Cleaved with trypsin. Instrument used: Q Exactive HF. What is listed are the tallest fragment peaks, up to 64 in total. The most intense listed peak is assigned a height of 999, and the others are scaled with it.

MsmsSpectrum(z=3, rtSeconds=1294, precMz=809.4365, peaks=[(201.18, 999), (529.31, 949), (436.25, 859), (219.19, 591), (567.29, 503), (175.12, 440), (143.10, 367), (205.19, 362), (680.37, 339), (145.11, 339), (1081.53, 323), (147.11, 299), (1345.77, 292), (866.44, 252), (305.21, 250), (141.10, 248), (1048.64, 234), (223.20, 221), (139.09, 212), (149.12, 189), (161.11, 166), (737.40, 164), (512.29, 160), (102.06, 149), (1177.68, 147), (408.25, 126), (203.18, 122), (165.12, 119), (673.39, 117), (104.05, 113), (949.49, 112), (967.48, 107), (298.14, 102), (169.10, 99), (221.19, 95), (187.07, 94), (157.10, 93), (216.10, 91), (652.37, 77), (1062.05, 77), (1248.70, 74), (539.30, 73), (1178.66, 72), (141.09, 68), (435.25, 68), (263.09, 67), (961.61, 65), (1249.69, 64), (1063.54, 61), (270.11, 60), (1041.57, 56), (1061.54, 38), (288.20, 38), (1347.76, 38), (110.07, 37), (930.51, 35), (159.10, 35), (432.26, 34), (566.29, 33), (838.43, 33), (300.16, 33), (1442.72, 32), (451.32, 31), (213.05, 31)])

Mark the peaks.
{"imm. E": 102.06, "imm. M": 104.05, "int. PA-CO": 141.10, "int. PA": 169.10, "y_1": 175.12, "int. GE": 187.07, "int. TN": 216.10, "y_2": 288.20, "int. PAE": 298.14, "int. LGE": 300.16, "tag ion": 305.21, "a_1": 408.25, "y_4": 432.26, "b_1": 436.25, "y_5-NH3": 512.29, "y_5": 529.31, "a_2": 539.30, "b_2": 567.29, "a_3": 652.37, "y_10^2+": 673.39, "b_3": 680.37, "b_4": 737.40, "b_5": 866.44, "y_15^2+": 930.51, "b_12^2+": 949.49, "y_6": 961.61, "b_6": 967.48, "y_7": 1048.64, "b_15-NH3^2+": 1061.54, "b_15-NH3^2+ iso1": 1062.05, "b_7": 1081.53, "y_8": 1177.68, "y_9": 1248.70, "y_10": 1345.77}

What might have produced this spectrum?
[iTRAQ8plex]-MMLGETNPAESK[iTRAQ8plex]PGSIR
Est. probability: 0.99